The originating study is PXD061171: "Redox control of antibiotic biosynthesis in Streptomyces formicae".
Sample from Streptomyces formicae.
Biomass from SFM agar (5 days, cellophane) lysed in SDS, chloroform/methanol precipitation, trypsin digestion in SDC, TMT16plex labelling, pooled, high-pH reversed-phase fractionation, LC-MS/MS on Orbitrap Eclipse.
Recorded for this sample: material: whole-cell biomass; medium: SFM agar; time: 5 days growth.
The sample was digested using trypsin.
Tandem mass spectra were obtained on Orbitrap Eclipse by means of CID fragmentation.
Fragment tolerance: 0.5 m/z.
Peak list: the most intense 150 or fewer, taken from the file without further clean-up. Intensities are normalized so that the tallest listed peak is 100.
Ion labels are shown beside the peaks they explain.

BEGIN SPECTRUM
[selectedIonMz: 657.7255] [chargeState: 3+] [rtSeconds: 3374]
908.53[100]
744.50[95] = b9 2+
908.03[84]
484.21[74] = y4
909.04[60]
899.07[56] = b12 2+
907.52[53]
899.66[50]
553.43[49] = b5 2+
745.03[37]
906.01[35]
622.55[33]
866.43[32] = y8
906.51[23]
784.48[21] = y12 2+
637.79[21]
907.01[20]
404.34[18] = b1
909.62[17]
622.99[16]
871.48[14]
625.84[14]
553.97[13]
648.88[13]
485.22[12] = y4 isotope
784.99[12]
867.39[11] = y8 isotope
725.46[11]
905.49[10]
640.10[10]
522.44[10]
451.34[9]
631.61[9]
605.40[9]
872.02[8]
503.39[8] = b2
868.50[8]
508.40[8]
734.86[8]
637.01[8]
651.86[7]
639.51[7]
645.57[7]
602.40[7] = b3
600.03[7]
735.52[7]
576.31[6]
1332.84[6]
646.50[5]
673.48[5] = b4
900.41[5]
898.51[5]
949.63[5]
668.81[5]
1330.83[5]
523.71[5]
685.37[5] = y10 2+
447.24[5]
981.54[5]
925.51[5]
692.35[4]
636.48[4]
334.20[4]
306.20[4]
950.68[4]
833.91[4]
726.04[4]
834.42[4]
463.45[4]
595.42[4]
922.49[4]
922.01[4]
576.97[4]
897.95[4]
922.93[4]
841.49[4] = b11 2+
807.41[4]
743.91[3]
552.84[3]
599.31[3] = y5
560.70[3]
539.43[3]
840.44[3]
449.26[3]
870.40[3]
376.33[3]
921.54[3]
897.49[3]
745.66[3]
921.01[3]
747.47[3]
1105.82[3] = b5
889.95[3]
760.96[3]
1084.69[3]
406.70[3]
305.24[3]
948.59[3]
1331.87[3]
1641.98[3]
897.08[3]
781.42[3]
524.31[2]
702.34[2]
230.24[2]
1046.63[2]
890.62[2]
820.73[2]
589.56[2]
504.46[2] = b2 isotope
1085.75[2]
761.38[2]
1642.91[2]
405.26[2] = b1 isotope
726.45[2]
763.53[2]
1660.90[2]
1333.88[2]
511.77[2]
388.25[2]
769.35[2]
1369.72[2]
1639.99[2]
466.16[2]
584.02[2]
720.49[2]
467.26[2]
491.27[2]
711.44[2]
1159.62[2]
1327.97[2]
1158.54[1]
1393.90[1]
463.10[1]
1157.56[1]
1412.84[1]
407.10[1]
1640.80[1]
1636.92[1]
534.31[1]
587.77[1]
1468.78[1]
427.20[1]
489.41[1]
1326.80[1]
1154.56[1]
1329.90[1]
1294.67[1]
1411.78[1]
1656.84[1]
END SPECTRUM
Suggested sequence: [TMTpro]-VVVAK[TMTpro]PGLDGHDR (confidence 99%)
PTMs: a TMTpro tag on the N-terminus and a TMTpro tag on K5
Theoretical neutral mass: 1970.1558 Da
Mass error: -0.6 ppm
Intensity explained: 29%
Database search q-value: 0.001